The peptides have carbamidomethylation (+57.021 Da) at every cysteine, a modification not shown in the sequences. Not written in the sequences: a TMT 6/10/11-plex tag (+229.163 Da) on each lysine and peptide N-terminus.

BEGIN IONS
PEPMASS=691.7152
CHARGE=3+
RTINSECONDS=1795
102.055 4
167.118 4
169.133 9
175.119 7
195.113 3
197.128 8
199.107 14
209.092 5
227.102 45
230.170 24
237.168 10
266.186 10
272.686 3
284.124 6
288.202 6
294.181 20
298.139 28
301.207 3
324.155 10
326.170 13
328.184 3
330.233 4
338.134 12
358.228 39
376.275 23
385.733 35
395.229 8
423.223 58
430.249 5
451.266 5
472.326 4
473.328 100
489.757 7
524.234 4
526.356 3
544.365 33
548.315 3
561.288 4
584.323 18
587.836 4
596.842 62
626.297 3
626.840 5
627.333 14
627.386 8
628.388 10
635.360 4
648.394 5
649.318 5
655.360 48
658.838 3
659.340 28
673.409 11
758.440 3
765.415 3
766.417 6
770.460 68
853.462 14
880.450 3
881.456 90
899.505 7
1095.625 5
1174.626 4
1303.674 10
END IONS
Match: QPEAPEPPVEPEAPK, 99%
Theoretical neutral mass: 2072.1196 Da | Share of listed intensity explained: 83% | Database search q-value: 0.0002 | Observed mass: 2072.124 Da | Residues the ladder does not order: P2-E3, P5-E6, P8-V9
Peak identities:
102.055,imm. E
167.118,internal PP-CO
169.133,internal PV-CO
195.113,internal PP
197.128,internal PV
199.107,internal PE-CO
209.092,internal PE-H2O
227.102,internal PE
230.170,cleaved tag
237.168,y(2)²⁺
272.686,y(3)²⁺
294.181,internal PPV
298.139,internal PEA
324.155,internal PEP
326.170,internal PVE
330.233,a(1)
358.228,b(1)
376.275,y(1)
385.733,y(5)²⁺
423.223,internal EPPV
473.328,y(2)
524.234,internal PEAPE
526.356,y(3)-H2O
544.365,y(3)
548.315,y(8)²⁺
584.323,b(3)
587.836,y(9)-H2O²⁺
596.842,y(9)²⁺
649.318,internal PEPPVE
655.360,b(4)
673.409,y(4)
770.460,y(5)
853.462,a(6)
881.456,b(6)
899.505,y(6)
1095.625,y(8)
1174.626,b(9)
1303.674,b(10)

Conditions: This one is from Oceanidesulfovibrio marinus. Conditions of this sample: run type: fraction series; strain: CS1; material: cells. Proteins were cut into peptides with trypsin. Spectra were recorded on Q Exactive Plus using HCD fragmentation.